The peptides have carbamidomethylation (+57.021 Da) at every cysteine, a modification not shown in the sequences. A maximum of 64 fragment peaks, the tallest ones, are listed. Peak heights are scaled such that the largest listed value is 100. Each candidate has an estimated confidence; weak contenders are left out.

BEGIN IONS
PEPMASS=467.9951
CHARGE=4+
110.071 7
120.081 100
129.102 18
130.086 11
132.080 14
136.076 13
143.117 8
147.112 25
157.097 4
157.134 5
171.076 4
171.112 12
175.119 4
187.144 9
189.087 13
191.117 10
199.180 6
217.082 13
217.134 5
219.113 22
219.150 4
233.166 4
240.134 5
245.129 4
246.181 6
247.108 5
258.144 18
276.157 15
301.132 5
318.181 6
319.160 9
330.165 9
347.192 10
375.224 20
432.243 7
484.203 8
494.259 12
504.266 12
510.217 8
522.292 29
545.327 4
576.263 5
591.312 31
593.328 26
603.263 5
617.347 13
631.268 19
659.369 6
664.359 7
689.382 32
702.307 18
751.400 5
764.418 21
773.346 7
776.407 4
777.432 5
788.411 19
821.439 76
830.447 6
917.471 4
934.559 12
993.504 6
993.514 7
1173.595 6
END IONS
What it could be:
  SELILHHYPTSPFAEK [very high]
Modified residues: none; Elemental formula: C87H129N21O25; Monoisotopic mass: 1867.9468 Da; Matched intensity: 37%; Cleavages seen: 9 of 15; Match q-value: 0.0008; Residues whose order the peaks leave open: S1-E2, I4-H7, P9-S11
Interpreted peaks: y1 +K = 147.112; y2 +E = 276.157; y3 +A = 347.192; y4 +F = 494.259; y5 +P = 591.312; b2 +SE = 217.082; b3 +L = 330.165; b7 = 830.447; b8 +Y = 993.514; y1-H2O = 129.102; y1-NH3 = 130.086; y2-H2O = 258.144; b10-H2O = 1173.595; a2 = 189.087; Imm-H = 110.071; Imm-F = 120.081; Imm-Y = 136.076

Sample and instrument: Peptides were produced with trypsin as the protease. Processing: isotope clusters collapsed and converted to charge 1; other peaks left as measured.